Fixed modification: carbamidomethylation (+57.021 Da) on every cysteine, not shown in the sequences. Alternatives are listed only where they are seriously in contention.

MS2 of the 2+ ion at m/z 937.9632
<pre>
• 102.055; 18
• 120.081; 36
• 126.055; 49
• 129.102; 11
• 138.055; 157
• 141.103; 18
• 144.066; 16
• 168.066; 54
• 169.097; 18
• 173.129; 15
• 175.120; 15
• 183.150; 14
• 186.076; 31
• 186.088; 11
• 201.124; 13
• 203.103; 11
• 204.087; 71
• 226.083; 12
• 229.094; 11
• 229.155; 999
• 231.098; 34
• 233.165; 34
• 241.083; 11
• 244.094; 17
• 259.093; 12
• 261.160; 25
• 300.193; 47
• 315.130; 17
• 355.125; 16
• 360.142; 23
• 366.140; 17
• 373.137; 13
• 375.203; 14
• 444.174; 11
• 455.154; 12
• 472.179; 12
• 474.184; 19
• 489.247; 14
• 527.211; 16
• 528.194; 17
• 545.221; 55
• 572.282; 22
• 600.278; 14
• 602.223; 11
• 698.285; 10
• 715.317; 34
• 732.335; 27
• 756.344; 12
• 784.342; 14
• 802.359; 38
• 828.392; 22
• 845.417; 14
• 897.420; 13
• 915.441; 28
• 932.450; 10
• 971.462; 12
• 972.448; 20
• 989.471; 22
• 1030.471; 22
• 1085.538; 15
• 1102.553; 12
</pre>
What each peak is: y2 +PL at 229.155, y3 +A at 300.193, b2 +IF at 261.160, b3 +N at 375.203, b4 +N at 489.247, b7 +GAD at 732.335, b8 +L at 845.417, b9 +S at 932.450, b10 +G at 989.471, b11 +I at 1102.553, y7-NH3 at 756.344, b6-NH3 at 600.278, b8-NH3 at 828.392, b10-H2O at 971.462, b10-NH3 at 972.448, b11-NH3 at 1085.538, a2 at 233.165, int(AP-CO) at 141.103, int(AP) at 169.097, int(LS-CO) at 173.129, int(NA) at 186.088, int(LS) at 201.124, int(TE-CO) at 203.103, int(EN-H2O) at 226.083, int(NN) at 229.094, int(TE) at 231.098, int(EE-H2O) at 241.083, int(EN) at 244.094, int(EE) at 259.093, int(ENA) at 315.130, int(EEN-H2O) at 355.125, int(TEE) at 360.142, int(EEN) at 373.137, int(EENA) at 444.174, int(TEEN) at 474.184, imm E at 102.055, imm F at 120.081
Peptide candidates:
  IFNNGADLSGITEENAPL [0.99]
Chemical formula: C81H127N21O30
Bonds covered: 10 of 17
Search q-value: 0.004
Neutral mass: 1873.912 Da
Termini: one end was not made by the enzyme

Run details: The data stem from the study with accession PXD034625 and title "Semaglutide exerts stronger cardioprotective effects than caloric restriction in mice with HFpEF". Sample: Mus musculus. Sample details: material: blood plasma. Proteolytic enzyme: trypsin. The fragmentation method was HCD.